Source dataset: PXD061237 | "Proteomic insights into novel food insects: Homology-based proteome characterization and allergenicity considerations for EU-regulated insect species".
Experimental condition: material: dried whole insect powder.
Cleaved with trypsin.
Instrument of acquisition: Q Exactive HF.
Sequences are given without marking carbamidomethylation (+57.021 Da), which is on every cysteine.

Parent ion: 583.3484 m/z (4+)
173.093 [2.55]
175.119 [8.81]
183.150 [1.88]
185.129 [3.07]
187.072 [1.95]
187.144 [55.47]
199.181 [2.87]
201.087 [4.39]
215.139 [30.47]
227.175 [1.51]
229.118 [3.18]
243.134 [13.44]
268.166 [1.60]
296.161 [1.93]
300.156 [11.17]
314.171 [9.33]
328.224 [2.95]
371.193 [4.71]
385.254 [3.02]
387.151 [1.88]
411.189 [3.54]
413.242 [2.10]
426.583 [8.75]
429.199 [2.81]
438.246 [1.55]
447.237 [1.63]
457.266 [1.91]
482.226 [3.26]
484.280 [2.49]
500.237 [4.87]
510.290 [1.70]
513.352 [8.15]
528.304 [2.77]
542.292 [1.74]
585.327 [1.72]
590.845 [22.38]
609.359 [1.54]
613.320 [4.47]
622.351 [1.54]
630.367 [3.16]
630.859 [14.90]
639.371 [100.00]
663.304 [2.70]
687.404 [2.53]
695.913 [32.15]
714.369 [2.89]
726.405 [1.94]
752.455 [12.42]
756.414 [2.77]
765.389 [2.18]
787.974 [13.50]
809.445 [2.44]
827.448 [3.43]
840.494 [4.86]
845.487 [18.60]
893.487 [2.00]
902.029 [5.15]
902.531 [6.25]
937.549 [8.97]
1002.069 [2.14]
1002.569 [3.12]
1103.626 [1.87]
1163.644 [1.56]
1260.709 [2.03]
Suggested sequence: TLIEALDAILPPSRPTEKPLR
Assignment confidence: 99%
PTMs: none | Formula: C105H180N28O31 | Calculated monoisotopic mass: 2329.3369 Da | Cleavages seen: 14 of 20 | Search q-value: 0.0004 | Precursor neutral mass: 2329.364 Da | Order taken from the database: T1-L2, P12-R14, P15-E17, P19-L20
Annotation: 173.093: EA-CO internal, 175.119: y_1, 185.129: AL internal, 187.072: DA internal, 187.144: a_2, 199.181: LI-CO internal, 201.087: EA internal, 215.139: b_2, 227.175: LI internal, 229.118: LD internal, 243.134: IE internal, 296.161: IEA-H2O internal, 300.156: ALD internal, 314.171: IEA internal, 328.224: b_3, 371.193: ALDA internal, 385.254: y_3, 413.242: LDAI internal, 426.583: y_11+++, 429.199: EALD internal, 438.246: PPSR internal, 457.266: b_4, 510.290: b_5-H2O, 513.352: y_4, 528.304: b_5, 590.845: y_10++, 630.367: y_11-H2O++, 630.859: y_11-NH3++, 639.371: y_11++, 687.404: y_12-NH3++, 695.913: y_12++, 752.455: y_13++, 756.414: b_7, 787.974: y_14++, 809.445: b_8-H2O, 827.448: b_8, 840.494: y_7, 845.487: y_15++, 902.029: y_16++, 902.531: y_16++ isotope, 937.549: y_17++, 1002.069: y_18++, 1002.569: y_18++ isotope, 1163.644: y_10-NH3, 1260.709: y_11-NH3